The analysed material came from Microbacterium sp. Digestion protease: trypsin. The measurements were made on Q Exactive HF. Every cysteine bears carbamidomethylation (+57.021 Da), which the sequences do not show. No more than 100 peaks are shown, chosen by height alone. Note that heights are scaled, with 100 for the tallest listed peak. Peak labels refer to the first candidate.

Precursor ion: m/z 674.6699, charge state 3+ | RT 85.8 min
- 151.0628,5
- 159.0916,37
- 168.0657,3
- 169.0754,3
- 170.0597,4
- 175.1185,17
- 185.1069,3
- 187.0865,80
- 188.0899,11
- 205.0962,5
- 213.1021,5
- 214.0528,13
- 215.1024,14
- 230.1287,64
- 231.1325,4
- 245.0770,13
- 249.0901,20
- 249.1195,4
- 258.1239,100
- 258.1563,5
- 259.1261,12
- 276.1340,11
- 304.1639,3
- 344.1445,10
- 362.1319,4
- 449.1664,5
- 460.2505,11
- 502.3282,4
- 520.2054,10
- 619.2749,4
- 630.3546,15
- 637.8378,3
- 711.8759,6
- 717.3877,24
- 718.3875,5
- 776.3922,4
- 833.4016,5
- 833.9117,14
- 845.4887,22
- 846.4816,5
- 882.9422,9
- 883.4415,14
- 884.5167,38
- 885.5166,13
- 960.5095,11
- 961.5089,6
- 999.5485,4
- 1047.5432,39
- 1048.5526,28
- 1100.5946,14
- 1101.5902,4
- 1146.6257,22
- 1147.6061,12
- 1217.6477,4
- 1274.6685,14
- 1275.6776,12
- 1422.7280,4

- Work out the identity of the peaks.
  175.1185 y(1) +R
304.1639 y(2) +E
460.2505 y(4) +GV
630.3546 y(6) +GL
717.3877 y(7) +S
845.4887 y(8) +K
960.5095 y(9) +D
1047.5432 y(10) +S
1217.6477 y(12) +AV
1274.6685 y(13) +G
637.8378 y(13)²⁺
833.4016 y(16)²⁺ +DEF
882.9422 y(17)²⁺ +V
258.1239 b(2) +AW
230.1287 a(2)
205.0962 internal FG
215.1024 internal VD
245.0770 internal DE
276.1340 internal FGA
344.1445 internal VDE
449.1664 internal DEFG
159.0916 Imm-W
231.1325 a(2) iso1
259.1261 b(2) iso1
718.3875 y(7) iso1
883.4415 y(17)²⁺ iso1
961.5089 y(9) iso1
1048.5526 y(10) iso1
1275.6776 y(13) iso1

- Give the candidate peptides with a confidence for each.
    AWVDEFGAVSDKSGLGVER (prob. 0.98)

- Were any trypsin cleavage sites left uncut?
  1 missed: after K12.

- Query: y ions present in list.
  y1, y2, y4, y6, y7, y8, y9, y10, y12, y13, y16 and y17.